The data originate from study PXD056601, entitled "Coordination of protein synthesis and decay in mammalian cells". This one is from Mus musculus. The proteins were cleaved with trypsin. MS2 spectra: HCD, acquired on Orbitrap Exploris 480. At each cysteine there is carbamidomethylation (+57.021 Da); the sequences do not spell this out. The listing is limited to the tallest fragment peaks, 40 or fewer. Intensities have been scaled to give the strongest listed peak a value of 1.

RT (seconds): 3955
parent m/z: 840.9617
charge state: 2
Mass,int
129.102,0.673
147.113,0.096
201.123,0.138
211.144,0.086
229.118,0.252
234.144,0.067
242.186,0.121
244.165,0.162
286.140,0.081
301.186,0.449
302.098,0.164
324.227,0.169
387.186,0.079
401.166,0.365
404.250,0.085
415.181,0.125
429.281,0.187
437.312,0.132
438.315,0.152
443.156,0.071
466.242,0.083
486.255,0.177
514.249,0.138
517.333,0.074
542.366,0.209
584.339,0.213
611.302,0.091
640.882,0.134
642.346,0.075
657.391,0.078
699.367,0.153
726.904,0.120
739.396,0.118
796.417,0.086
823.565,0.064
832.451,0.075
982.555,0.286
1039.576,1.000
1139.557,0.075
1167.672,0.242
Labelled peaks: y1 +K (147.113); y2 +P (244.165); y3 +G (301.186); y4 +K (429.281); y5 +I (542.366); y6 +D (657.391); y9 +PEV (982.555); y10 +G (1039.576); y11 +K (1167.672); y11++ (584.339); y12++ +I (640.882); y14++ +GD (726.904); b2 +VE (229.118); b3 +G (286.140); b4 +D (401.166); b5 +I (514.249); b6 +K (642.346); b7 +G (699.367); b8 +P (796.417); b11 +EVD (1139.557); y1-H2O (129.102); a2 (201.123); a5 (486.255); parent-NH3++ (832.451); int(IK) (242.186); int(EGD) (302.098); int(EGDI) (415.181)
Peptide candidates: {"VEGDIKGPEVDIKGPK": "40%", "VEGDLKGPEVDIKGPK": "40%", "VEGDLKGPDIDIKGPK": "20%"}
Observed mass: 1679.909 Da